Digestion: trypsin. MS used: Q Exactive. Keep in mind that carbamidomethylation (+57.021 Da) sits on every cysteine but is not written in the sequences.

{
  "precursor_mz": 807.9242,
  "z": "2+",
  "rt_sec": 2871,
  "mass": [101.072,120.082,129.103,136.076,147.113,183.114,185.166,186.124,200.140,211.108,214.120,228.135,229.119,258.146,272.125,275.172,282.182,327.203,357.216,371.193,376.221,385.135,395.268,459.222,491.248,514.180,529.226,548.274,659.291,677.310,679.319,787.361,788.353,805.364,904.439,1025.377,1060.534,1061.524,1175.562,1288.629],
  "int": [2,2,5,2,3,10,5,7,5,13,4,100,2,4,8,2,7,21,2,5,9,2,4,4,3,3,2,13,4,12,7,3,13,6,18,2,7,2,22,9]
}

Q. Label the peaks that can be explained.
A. 101.072 = Q immonium, 129.103 = y1-H2O, 147.113 = y1, 186.124 = int NV-CO, 200.140 = a2, 211.108 = b2-NH3, 214.120 = int NV, 228.135 = b2, 229.119 = int ID, 258.146 = y2-NH3, 272.125 = int DGV, 275.172 = y2, 327.203 = b3, 371.193 = int DGVV, 376.221 = y3, 491.248 = y4, 548.274 = y5, 677.310 = y6, 787.361 = y7-H2O, 788.353 = y7-NH3, 805.364 = y7, 904.439 = y8, 1060.534 = y10, 1175.562 = y11, 1288.629 = y12

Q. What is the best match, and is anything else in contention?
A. LNVIDGVVQEGN[+0.9840]TQK
ID confidence: 99%

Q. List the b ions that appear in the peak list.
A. b2 and b3.